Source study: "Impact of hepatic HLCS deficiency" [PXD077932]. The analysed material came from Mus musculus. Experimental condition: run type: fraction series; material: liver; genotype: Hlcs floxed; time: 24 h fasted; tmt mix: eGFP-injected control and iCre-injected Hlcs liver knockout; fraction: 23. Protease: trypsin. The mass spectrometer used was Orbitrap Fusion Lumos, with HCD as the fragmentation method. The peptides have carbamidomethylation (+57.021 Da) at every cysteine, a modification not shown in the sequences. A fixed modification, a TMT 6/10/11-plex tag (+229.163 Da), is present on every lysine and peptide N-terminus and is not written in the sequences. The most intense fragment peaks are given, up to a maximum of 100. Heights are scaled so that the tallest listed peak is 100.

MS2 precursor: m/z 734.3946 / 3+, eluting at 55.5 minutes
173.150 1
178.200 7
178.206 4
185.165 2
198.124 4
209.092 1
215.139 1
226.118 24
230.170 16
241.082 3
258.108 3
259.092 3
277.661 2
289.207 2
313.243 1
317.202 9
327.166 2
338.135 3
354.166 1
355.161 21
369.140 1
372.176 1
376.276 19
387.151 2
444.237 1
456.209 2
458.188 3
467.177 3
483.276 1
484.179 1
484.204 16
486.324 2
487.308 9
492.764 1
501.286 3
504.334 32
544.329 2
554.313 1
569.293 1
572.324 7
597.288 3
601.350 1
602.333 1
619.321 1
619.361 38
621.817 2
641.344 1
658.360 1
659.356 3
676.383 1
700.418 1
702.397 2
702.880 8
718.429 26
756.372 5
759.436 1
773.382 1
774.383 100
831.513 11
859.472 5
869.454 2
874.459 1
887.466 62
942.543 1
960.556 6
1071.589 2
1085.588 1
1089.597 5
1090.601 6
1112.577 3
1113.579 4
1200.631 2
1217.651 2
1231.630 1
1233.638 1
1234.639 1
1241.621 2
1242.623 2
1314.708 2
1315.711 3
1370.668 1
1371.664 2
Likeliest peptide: SPSASDLPQEELVDQK
Confidence: 0.99
Modifications: only the fixed ones; Chemical formula: C89[13C]8H159N21[15N]2O34; Theoretical neutral mass: 2200.1629 Da; Error: -0.4 ppm; Intensity explained: 89%; Bond coverage: 14 of 15; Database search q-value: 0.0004; Protein: Complement factor I (Cfi, Q61129); Residues: 20-35; Neutral mass: 2200.162 Da
Interpreted peaks:
y1: 376.276
y2: 504.334
y3: 619.361
y4: 718.429
y5: 831.513
y6: 960.556
y7: 1089.597
y8: 1217.651
y9: 1314.708
b1: 317.202
b3: 501.286
b4: 572.324
b5: 659.356
b6: 774.383
b7: 887.466
b9: 1112.577
b10: 1241.621
b11: 1370.668
y2-H2O: 486.324
y2-NH3: 487.308
y3-H2O: 601.350
y3-NH3: 602.333
y4-H2O: 700.418
y6-H2O: 942.543
y7-H2O: 1071.589
y8-NH3: 1200.631
b3-H2O: 483.276
b4-H2O: 554.313
b5-H2O: 641.344
b6-H2O: 756.372
b7-H2O: 869.454
a1: 289.207
a4: 544.329
a7: 859.472
internal PQ-CO: 198.124
internal PQ: 226.118
internal EE-H2O: 241.082
internal QE: 258.108
internal EE: 259.092
internal EEL-H2O: 354.166
internal PQE: 355.161
internal QEE-H2O: 369.140
internal EEL: 372.176
internal QEE: 387.151
internal PSASD: 458.188
internal PQEE: 484.204
internal PQEEL: 597.288
tag ion: 230.170
y7 iso1: 1090.601
b9 iso1: 1113.579
b10 iso1: 1242.623
y9 iso1: 1315.711